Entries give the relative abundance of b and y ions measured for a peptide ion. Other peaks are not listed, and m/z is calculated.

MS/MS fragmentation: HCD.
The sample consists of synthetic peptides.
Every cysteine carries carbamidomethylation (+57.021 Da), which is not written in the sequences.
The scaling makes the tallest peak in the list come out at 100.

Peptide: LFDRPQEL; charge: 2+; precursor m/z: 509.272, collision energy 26
132.102 19 y1; 261.160 15 b2
376.187 2 b3; 379.203 3 b6++
443.725 18 b7++; 452.730 4 y7++
486.256 7 y4; 532.288 8 b4
642.357 5 y5; 757.384 100 y6
886.442 22 b7; 904.452 50 y7

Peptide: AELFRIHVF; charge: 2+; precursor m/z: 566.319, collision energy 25
166.086 7 y1; 201.087 15 b2
265.155 23 y2; 314.171 4 b3
402.214 7 y3; 409.737 2 y6++
434.245 100 b7++; 466.279 20 y7++
483.780 94 b8++; 515.298 2 y4
530.801 6 y8++; 617.341 5 b5
671.399 5 y5; 730.425 13 b6
818.467 15 y6; 867.484 55 b7
931.551 17 y7

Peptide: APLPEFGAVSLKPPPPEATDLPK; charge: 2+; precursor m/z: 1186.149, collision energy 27
244.166 10 y2; 357.250 7 y3
655.345 5 b6; 712.366 4 b7
783.404 7 b8; 882.472 13 b9
932.514 6 y18++; 967.509 7 y9
969.504 5 b10; 1008.028 10 b20++
1045.562 47 y20++; 1064.562 40 y10
1082.588 16 b11; 1102.104 8 y21++
1161.615 100 y11; 1210.683 40 b12
1289.710 12 y12; 1307.736 5 b13
1402.794 4 y13; 1489.826 13 y14
1588.895 4 y15

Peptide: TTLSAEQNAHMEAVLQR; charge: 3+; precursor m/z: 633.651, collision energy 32
203.103 39 b2; 303.178 9 y2
403.219 3 b4; 416.262 12 y3
492.258 9 y8++; 515.330 7 y4
527.777 3 y9++; 584.798 8 y10++
586.367 13 y5; 648.828 13 y11++
713.349 27 y12++; 715.410 21 y6
748.867 42 y13++; 792.383 100 y14++
846.450 31 y7; 848.925 55 y15++
899.449 4 y16++; 983.509 30 y8
1054.546 13 y9; 1168.589 13 y10
1296.648 4 y11

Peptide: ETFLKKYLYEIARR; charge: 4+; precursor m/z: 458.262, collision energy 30
175.119 13 y1; 231.098 3 b2
258.174 20 y4++; 307.515 3 y7+++
322.696 10 y5++; 361.870 6 y8+++
402.257 4 y3; 404.227 97 y6++
404.568 13 y9+++; 447.266 46 y10+++
460.769 100 y7++; 484.961 52 y11+++
515.341 6 y4; 533.984 70 y12+++
542.301 94 y8++; 567.666 24 y13+++
606.348 73 y9++; 670.396 34 y10++
726.938 11 y11++

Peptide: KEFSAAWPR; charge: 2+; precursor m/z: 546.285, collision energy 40
175.119 27 y1; 258.145 9 b2
272.172 30 y2; 405.213 4 b3
458.251 11 y3; 529.288 18 y4
600.325 21 y5; 634.320 2 b6
687.357 54 y6; 834.426 100 y7
963.468 68 y8